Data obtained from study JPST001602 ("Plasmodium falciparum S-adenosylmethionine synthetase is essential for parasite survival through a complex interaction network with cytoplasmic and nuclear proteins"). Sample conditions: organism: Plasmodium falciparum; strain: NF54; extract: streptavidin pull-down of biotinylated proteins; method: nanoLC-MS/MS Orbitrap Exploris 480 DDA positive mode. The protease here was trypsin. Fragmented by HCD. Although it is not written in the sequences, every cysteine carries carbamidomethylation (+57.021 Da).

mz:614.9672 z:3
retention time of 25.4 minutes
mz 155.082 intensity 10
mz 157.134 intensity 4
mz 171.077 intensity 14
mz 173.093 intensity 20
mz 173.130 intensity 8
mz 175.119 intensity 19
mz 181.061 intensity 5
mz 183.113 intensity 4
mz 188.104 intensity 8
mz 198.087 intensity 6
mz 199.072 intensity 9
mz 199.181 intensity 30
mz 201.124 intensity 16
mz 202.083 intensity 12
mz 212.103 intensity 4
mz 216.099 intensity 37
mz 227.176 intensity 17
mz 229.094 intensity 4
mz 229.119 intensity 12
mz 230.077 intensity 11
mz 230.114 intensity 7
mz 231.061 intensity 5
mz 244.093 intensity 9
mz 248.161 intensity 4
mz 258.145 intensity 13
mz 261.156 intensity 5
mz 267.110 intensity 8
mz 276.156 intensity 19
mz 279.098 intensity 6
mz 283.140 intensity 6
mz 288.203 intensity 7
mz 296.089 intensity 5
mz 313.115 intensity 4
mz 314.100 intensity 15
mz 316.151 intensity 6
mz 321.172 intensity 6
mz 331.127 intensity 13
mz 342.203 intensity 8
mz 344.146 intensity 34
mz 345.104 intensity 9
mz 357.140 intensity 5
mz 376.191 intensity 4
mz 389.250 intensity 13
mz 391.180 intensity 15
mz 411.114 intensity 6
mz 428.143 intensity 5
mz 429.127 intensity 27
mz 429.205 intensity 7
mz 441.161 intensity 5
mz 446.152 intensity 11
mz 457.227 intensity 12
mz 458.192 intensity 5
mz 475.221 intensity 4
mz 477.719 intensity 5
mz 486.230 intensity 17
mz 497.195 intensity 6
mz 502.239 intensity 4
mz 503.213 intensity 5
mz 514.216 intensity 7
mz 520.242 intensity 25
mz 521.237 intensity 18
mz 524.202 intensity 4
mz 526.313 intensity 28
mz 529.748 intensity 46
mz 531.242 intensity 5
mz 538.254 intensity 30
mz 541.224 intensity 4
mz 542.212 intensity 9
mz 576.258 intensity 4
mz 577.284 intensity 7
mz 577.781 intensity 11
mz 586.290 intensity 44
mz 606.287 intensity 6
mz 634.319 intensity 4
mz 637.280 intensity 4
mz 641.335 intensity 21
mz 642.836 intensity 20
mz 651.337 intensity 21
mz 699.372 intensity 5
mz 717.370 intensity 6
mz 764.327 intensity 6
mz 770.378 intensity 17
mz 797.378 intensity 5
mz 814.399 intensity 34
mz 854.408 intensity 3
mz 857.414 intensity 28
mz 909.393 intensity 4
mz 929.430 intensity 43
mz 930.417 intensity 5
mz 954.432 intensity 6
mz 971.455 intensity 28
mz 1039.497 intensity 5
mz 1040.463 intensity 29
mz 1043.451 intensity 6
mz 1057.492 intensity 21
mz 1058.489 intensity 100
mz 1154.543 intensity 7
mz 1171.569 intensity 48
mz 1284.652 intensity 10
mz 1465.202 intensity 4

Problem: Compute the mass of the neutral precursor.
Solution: It is 1841.880 Da, since (m/z − 1.00728) × 3 gives that value.

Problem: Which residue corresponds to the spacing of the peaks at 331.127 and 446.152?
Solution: The step is 115.025; aspartate (D) has residue mass 115.027 and matches it.

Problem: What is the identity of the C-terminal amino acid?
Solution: That is arginine (R).

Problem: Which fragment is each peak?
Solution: 175.119 y1 +R, 288.203 y2 +I, 389.250 y3 +T, 526.313 y4 +H, 641.335 y5 +D, 321.172 y5²⁺, 770.378 y6 +E, 857.414 y7 +S, 429.205 y7²⁺, 971.455 y8 +N, 486.230 y8²⁺, 1058.489 y9 +S, 529.748 y9²⁺, 1171.569 y10 +L, 586.290 y10²⁺, 1284.652 y11 +L, 642.836 y11²⁺, 699.372 y12²⁺ +L, 814.399 y14²⁺ +DD, 216.099 b2 +TN, 331.127 b3 +D, 446.152 b4 +D, 954.432 y8-NH3, 477.719 y8-NH3²⁺, 1040.463 y9-H2O, 521.237 y9-NH3²⁺, 1154.543 y10-NH3, 577.284 y10-H2O²⁺, 577.781 y10-NH3²⁺, 634.319 y11-NH3²⁺, 198.087 b2-H2O, 199.072 b2-NH3, 313.115 b3-H2O, 314.100 b3-NH3, 428.143 b4-H2O, 429.127 b4-NH3, 541.224 b5-H2O, 542.212 b5-NH3, 188.104 a2, 173.130 internal LS-CO, 183.113 internal LS-H2O, 199.181 internal LL-CO, 201.124 internal LS, 202.083 internal SN, 227.176 internal LL, 229.119 internal DL, 230.077 internal ND, 231.061 internal DD, 342.203 internal DLL, 344.146 internal DDL, 345.104 internal NDD, 457.227 internal DDLL

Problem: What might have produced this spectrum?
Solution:
  TNDDLLLSNSEDHTIR [99%]
Likely also present: ATQDYLFDEK, 2+, precursor 615.29. Ions: 173.093 b2, 276.156 y2, 391.180 y3, 538.254 y4, 651.337 y5, 929.430 y7